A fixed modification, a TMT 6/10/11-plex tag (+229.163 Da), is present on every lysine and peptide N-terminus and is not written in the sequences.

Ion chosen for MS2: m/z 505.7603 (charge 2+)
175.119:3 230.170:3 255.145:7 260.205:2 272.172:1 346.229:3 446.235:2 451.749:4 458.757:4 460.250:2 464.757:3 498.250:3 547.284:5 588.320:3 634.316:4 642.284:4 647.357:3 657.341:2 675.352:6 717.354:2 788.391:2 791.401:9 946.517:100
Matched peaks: 175.119 = y1 +R | 272.172 = y2 +P | 446.235 = y4 +SS | 547.284 = y5 +T | 634.316 = y6 +S | 255.145 = y2-NH3 | 588.320 = b4-CH4SO | 675.352 = b5-CH4SO | 230.170 = intact tag
ID: M(ox)STSSPR (90%)
Molecular formula: C37[13C]4H72N11[15N]O15S
Calculated monoisotopic mass: 1009.5065 Da
Share of listed intensity explained: 20%
Cleavages seen: 5 of 6
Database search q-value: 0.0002
Species: Canis lupus

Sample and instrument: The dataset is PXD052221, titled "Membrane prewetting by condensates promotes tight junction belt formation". The sample derives from Canis lupus familiaris. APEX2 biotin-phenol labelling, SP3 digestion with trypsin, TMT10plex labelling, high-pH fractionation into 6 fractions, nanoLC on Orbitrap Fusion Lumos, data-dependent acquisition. Experimental condition: strain: MDCK-II. Protein digestion was performed with trypsin. The spectra were recorded on Orbitrap Fusion Lumos.